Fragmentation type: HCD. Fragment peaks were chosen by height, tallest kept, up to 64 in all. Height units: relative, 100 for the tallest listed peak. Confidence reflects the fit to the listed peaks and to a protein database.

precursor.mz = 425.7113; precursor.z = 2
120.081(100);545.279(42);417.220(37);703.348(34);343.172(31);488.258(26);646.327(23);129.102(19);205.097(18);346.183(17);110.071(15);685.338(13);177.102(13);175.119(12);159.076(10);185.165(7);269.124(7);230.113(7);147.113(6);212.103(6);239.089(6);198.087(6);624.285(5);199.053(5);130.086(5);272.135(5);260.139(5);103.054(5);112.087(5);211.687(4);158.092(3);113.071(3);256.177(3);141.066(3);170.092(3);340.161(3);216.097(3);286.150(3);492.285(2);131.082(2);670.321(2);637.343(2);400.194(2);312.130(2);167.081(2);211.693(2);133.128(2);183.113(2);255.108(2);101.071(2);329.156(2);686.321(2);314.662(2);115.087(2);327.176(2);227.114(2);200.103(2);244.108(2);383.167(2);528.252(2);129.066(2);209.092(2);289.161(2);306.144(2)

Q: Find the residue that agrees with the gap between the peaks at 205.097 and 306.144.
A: The spacing of 101.047 matches threonine (T), whose residue mass is 101.048.

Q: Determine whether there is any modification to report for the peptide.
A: Modifications to report: none.

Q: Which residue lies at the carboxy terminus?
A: R, arginine.

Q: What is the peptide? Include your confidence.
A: FGTGAAGNR
Conf.: 99%

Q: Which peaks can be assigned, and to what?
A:
mz,ion
175.119,y1
289.161,y2
346.183,y3
417.220,y4
488.258,y5
545.279,y6
646.327,y7
703.348,y8
205.097,b2
306.144,b3
158.092,y1-NH3
272.135,y2-NH3
329.156,y3-NH3
400.194,y4-NH3
528.252,y6-NH3
314.662,y7-H2O²⁺
685.338,y8-H2O
686.321,y8-NH3
343.172,y8-H2O²⁺
177.102,a2
101.071,int GA-CO
129.066,int GA
131.082,int GT-CO
141.066,int GT-H2O
159.076,int GT
198.087,int GTG-H2O
200.103,int GAA
212.103,int TGA-H2O
216.097,int GTG
230.113,int TGA
112.087,imm(R-NH3)
120.081,imm(F)